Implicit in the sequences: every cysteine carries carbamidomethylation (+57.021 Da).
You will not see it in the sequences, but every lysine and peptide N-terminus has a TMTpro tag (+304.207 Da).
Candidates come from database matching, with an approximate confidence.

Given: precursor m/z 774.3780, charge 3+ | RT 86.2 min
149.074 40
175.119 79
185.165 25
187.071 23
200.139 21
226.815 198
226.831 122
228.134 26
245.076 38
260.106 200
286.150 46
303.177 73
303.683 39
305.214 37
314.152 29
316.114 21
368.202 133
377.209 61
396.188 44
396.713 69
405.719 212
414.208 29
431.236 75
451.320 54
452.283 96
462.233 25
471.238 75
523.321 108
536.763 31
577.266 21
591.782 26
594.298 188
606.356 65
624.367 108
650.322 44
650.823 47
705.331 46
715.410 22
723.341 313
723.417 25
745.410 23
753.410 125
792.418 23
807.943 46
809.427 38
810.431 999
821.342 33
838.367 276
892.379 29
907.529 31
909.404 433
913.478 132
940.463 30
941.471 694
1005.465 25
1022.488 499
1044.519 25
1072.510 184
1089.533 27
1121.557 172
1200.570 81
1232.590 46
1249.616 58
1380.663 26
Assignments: 175.119 = y1 +R; 303.177 = y2 +Q; 431.236 = y3 +Q; 594.298 = y4 +Y; 723.341 = y5 +E; 838.367 = y6 +D; 909.404 = y7 +A; 1022.488 = y8 +L; 1121.557 = y9 +V; 1249.616 = y10 +Q; 1380.663 = y11 +M; 452.283 = b1 +F; 523.321 = b2 +A; 624.367 = b3 +T; 753.410 = b4 +E; 810.431 = b5 +G; 941.471 = b6 +M; 1072.510 = b7 +M; 1200.570 = b8 +Q; 286.150 = y2-NH3; 414.208 = y3-NH3; 577.266 = y4-NH3; 705.331 = y5-H2O; 821.342 = y6-NH3; 892.379 = y7-NH3; 1005.465 = y8-NH3; 1232.590 = y10-NH3; 606.356 = b3-H2O; 792.418 = b5-H2O; 913.478 = a6; 1044.519 = a7; 187.071 = internal EG; 200.139 = internal QV-CO; 228.134 = internal QV; 245.076 = internal DE; 260.106 = internal MQ; 316.114 = internal ADE; 305.214 = whole tag
Putative peptide: FATEGMMQVLADEYQQR
Probability correct: 99%
Elemental formula: C94[13C]7H158N24[15N]2O32S2; Calculated monoisotopic mass: 2320.1152 Da; Error: -1.3 ppm; Bonds covered: 16 of 16; Neutral mass: 2320.112 Da

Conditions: Protease: trypsin. Data acquired on Orbitrap Fusion Lumos.